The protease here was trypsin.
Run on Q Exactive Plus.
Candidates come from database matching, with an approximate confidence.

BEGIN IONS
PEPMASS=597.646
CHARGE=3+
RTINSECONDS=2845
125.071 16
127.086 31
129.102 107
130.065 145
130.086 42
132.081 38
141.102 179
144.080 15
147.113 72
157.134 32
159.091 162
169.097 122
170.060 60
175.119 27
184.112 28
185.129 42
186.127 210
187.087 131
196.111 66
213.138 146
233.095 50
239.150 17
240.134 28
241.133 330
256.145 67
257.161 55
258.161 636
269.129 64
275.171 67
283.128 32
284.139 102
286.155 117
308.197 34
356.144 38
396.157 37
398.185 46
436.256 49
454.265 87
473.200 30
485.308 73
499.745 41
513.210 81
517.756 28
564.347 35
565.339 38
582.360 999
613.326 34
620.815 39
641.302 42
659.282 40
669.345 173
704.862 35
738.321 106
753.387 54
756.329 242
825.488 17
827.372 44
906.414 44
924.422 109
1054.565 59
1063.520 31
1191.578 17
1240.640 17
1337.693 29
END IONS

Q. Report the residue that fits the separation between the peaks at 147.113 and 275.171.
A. The distance between the peaks is 128.058, which fits the residue mass of glutamine (Q), 128.059.

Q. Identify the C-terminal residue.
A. K, that is, lysine.

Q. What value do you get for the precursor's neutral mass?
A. A neutral mass of 1789.916 Da follows from (m/z − 1.00728) × 3.

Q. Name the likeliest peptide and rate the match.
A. WVPAPWNDKDPPIQK
Chance of being right: 99%

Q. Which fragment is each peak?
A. y1 147.113, y2 275.171, y4 485.308, y5 582.360, y7 825.488, y9 1054.565, y10 1240.640, y10^2 620.815, y11 1337.693, y11^2 669.345, y12^2 704.862, y13^2 753.387, b2 286.155, y1-H2O 129.102, y1-NH3 130.086, y2-H2O 257.161, y5-NH3 565.339, b10-H2O 1191.578, a2 258.161, internal PA-CO 141.102, internal PA 169.097, internal PW-CO 256.145, internal PW 284.139, internal PPI 308.197, internal PWN 398.185, internal PPIQ 436.256, internal NDKD 473.200, internal PWND 513.210, internal PWNDK 641.302, internal PWNDKD 756.329, imm W 159.091

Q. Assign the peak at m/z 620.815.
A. The ion y10^2 gives the peak at m/z 620.815; it corresponds to the last 10 residues (WNDKDPPIQK), charge 2+.

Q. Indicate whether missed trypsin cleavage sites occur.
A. Missed after K9; count 1.

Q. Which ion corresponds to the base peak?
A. m/z 582.360 is assigned as y5, that is, the last 5 residues (PPIQK), charge 1+.

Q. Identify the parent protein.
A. NADH dehydrogenase [ubiquinone] iron-sulfur protein 2, mitochondrial (ndufs2.S, Q32NR8), residues 57 to 71; it is shared, with other genes numbering 1.